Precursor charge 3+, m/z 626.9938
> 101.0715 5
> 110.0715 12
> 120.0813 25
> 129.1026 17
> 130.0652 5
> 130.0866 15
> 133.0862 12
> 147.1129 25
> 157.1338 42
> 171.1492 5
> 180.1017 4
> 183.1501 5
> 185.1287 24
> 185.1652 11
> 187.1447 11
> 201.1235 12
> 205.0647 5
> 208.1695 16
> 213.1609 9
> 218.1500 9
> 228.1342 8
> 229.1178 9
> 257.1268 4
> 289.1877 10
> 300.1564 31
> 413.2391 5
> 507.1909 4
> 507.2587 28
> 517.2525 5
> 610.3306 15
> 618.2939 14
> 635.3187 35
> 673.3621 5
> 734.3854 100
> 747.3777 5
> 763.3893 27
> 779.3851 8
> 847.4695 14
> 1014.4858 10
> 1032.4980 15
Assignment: ALDLLM(ox)GSNTIVQSMAAK, confident, 99%
Chemical formula: C79H139N21O27S2
Theoretical neutral mass: 1877.9591 Da
Error: +0.3 ppm
Observed mass: 1877.960 Da
Peak identities:
m/z 147.1129: y1
m/z 218.1500: y2
m/z 289.1877: y3
m/z 507.2587: y5
m/z 635.3187: y6
m/z 734.3854: y7
m/z 847.4695: y8
m/z 185.1287: b2
m/z 300.1564: b3
m/z 413.2391: b4
m/z 673.3621: b6
m/z 1032.4980: b10
m/z 129.1026: y1-H2O
m/z 130.0866: y1-NH3
m/z 201.1235: y2-NH3
m/z 618.2939: y6-NH3
m/z 1014.4858: b10-H2O
m/z 157.1338: a2
m/z 185.1652: internal IV-CO
m/z 205.0647: internal M(ox)G
m/z 213.1609: internal IV
m/z 228.1342: internal VQ
m/z 229.1178: internal LD
m/z 101.0715: immonium Q

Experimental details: Biological source: Homo sapiens. Sample details: method: Q Exactive, LC-MS/MS. The proteins were cleaved with trypsin. The experiment used HCD for fragmentation.